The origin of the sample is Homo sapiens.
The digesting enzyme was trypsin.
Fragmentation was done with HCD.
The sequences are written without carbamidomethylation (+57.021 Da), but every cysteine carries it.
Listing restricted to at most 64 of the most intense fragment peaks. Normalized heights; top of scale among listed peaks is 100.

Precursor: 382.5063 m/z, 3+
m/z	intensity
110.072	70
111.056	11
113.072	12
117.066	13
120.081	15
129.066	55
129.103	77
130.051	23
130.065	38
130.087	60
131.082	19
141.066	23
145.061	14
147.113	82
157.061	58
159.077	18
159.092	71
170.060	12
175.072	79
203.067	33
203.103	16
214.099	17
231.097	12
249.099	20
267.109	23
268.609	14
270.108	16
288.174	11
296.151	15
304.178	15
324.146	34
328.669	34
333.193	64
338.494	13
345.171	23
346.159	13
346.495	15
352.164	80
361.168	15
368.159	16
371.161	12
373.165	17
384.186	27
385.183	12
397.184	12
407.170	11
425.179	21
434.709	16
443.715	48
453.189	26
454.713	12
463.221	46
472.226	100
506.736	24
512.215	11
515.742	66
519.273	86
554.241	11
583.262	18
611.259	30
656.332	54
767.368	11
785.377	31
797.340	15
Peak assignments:
y1+ +K	147.113
y2+ +W	333.193
y3+ +W	519.273
y4+ +H	656.332
y4++	328.669
y5+ +E	785.377
y6++ +T	443.715
y7++ +G	472.226
y8++ +S	515.742
b2+ +N[Deamidated]S	203.067
y1-H2O+	129.103
y1-NH3+	130.087
y5-H2O+	767.368
y5-H2O++	384.186
y6-H2O++	434.709
y7-H2O++	463.221
y8-H2O++	506.736
a2+	175.072
int SG-CO	117.066
int GT-CO	131.082
int GT-H2O	141.066
int SG	145.061
int GT	159.077
int TE-CO	203.103
int TE	231.097
int EH-H2O	249.099
int EH	267.109
int HW-CO	296.151
int HW	324.146
int WW-CO	345.171
int TEH	368.159
int WW	373.165
int GTEH	425.179
int EHW	453.189
int TEHW	554.241
immonium H	110.072
immonium W	159.092
Best candidate: N[Deamidated]SGTEHWWK
Conf.: very strong
Elemental formula: C52H68N14O16 | Monoisotopic mass: 1144.4938 Da | Precursor error: +2.9 ppm | Share of listed intensity explained: 71% | Precursor neutral mass: 1144.497 Da